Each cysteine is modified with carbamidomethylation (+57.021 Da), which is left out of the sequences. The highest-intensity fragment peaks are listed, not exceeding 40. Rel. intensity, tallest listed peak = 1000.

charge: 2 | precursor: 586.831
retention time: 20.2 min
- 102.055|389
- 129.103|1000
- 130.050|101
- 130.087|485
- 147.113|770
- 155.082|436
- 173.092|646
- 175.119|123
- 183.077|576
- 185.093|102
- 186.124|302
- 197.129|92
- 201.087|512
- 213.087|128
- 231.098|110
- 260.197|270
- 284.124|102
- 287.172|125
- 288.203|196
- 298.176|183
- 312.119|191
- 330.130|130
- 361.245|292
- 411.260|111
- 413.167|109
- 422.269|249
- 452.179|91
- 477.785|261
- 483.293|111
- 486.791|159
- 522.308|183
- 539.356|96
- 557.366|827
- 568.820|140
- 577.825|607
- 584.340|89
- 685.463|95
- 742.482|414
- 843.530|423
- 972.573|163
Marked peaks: 102.055: a1; 129.103: y1-H2O; 130.087: y1-NH3; 147.113: y1; 173.092: a2; 183.077: b2-H2O; 186.124: GK internal; 197.129: PV internal; 201.087: b2; 213.087: ET-H2O internal; 231.098: ET internal; 260.197: y2; 287.172: TGK internal; 298.176: PVT internal; 312.119: b3-H2O; 330.130: b3; 361.245: y3; 411.260: PVTL internal; 413.167: b4-H2O; 422.269: y8(2+); 477.785: y9-H2O(2+); 486.791: y9(2+); 522.308: y10(2+); 539.356: y5-H2O; 557.366: y5; 577.825: p-H2O(2+); 685.463: y6; 742.482: y7; 843.530: y8; 972.573: y9
Suggested sequence: EAETGKPVTLK
Estimated confidence: near certain
Formula: C51H89N13O18
Matched intensity: 87%
Backbone bonds with an ion: 9 of 10
Measured neutral mass: 1171.647 Da
Stretches of unproven order: P7-V8

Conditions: Species of origin: Homo sapiens. Recorded for this sample: method: Q Exactive, LC-MS/MS. The sample was digested using trypsin. The data were collected using HCD fragmentation.